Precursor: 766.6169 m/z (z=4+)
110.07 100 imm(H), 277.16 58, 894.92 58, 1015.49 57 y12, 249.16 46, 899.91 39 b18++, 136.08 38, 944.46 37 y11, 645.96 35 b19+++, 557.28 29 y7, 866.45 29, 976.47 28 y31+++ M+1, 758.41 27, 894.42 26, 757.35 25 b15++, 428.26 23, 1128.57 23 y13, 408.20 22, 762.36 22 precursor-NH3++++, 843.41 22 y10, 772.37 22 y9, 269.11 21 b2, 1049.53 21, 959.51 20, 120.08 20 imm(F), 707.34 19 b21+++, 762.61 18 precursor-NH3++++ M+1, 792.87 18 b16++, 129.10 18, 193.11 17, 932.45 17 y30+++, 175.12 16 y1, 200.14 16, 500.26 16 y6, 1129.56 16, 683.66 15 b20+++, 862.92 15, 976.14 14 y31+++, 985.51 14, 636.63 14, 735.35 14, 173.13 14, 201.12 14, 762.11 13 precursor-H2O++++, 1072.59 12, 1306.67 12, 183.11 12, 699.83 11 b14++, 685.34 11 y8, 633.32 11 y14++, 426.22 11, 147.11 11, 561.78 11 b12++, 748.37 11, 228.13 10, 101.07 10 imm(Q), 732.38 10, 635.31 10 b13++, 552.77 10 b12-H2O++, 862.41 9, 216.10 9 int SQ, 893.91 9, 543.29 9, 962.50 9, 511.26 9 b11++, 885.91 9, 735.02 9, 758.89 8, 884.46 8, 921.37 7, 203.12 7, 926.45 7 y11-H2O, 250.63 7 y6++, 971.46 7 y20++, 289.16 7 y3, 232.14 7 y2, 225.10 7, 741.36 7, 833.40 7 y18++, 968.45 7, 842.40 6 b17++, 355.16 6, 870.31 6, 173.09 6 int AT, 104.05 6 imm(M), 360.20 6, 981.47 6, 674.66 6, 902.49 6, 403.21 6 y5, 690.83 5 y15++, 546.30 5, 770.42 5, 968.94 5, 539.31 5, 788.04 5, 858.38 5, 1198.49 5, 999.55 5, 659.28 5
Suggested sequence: HMLRPAGGGGSTFEDAVDHLATASQGPGGGGR 0.99
PTMs: none | Elemental formula: C127H199N43O44S | Mass error: +0.3 ppm | Intensity explained: 50% | Bond coverage: 22 of 31 | Species: Homo sapiens | Observed mass: 3062.438 Da | Order taken from the database: L3-S11

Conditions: Sample species: Homo sapiens. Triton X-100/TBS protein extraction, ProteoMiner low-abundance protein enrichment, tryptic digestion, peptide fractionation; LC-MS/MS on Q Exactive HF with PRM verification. Sample conditions: material: bladder tissue; method: LC-MS/MS, Q Exactive HF. Protein digestion was performed with trypsin. These are HCD spectra.